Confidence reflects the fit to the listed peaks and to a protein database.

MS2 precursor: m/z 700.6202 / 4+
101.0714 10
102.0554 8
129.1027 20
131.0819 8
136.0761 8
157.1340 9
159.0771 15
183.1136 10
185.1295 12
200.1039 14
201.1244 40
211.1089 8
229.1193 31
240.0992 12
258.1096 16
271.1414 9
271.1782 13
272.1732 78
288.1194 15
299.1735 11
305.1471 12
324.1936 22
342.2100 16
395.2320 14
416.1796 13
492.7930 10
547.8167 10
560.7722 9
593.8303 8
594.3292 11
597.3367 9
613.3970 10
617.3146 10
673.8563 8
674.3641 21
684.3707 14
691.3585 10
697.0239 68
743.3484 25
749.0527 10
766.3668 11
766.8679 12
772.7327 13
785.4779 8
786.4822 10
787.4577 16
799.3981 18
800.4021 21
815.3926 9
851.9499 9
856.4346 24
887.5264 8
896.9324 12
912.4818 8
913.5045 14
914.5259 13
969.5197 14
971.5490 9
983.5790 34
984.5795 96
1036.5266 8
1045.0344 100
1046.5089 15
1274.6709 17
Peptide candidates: {"EVLAAAGVPTGMHYKPAHLLSFYGGGR": "90%"}
Chemical formula: C128H195N35O34S; Mass error: +6.8 ppm; Protein match: Aminotransferase, DegT/DnrJ/EryC1/StrS family (DVU_0075, Q72FY8); Location: 311-337; Protein's organism: Nitratidesulfovibrio vulgaris; Neutral mass: 2798.452 Da
Interpreted peaks:
101.0714 10 ?
102.0554 8 a1
129.1027 20 ?
131.0819 8 ?
136.0761 8 immonium Y
157.1340 9 ?
159.0771 15 ?
183.1136 10 ?
185.1295 12 ?
200.1039 14 AAG internal
201.1244 40 a2
211.1089 8 b2-H2O
229.1193 31 b2
240.0992 12 ?
258.1096 16 ?
271.1414 9 AAAG internal
271.1782 13 ?
272.1732 78 ?
288.1194 15 ?
299.1735 11 AAGV internal
305.1471 12 ?
324.1936 22 b3-H2O
342.2100 16 ?
395.2320 14 b4-H2O
416.1796 13 ?
492.7930 10 ?
547.8167 10 ?
560.7722 9 ?
593.8303 8 ?
594.3292 11 b7-H2O
597.3367 9 ?
613.3970 10 ?
617.3146 10 ?
673.8563 8 ?
674.3641 21 ?
684.3707 14 ?
691.3585 10 ?
697.0239 68 y19+++
743.3484 25 y7
749.0527 10 y21+++
766.3668 11 ?
766.8679 12 ?
772.7327 13 y22+++
785.4779 8 ?
786.4822 10 ?
787.4577 16 ?
799.3981 18 ?
800.4021 21 ?
815.3926 9 ?
851.9499 9 y15++
856.4346 24 y8
887.5264 8 ?
896.9324 12 ?
912.4818 8 ?
913.5045 14 ?
914.5259 13 ?
969.5197 14 y9
971.5490 9 ?
983.5790 34 ?
984.5795 96 ?
1036.5266 8 y19-NH3++
1045.0344 100 y19++
1046.5089 15 ?
1274.6709 17 y12
Further peaks fit a co-eluting peptide: MRIVITAQGNTLDSPLDPR [z=3] - 272.1732 = y2, 597.3367 = y5, 684.3707 = y6, 785.4779 = b7, 799.3981 = y7, 912.4818 = y8

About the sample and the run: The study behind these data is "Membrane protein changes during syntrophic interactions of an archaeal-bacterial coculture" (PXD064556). Organisms in this study: Nitratidesulfovibrio vulgaris str. Hildenborough and Methanococcus maripaludis S2. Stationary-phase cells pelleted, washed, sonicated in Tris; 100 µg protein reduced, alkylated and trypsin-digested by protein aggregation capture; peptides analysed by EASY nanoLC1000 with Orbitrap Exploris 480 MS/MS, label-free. Sample conditions: material: whole cells; medium: CCMA medium, anaerobic, 37 °C; time: stationary phase. Digestion of the proteins employed trypsin. These are HCD spectra acquired on Orbitrap Exploris 480.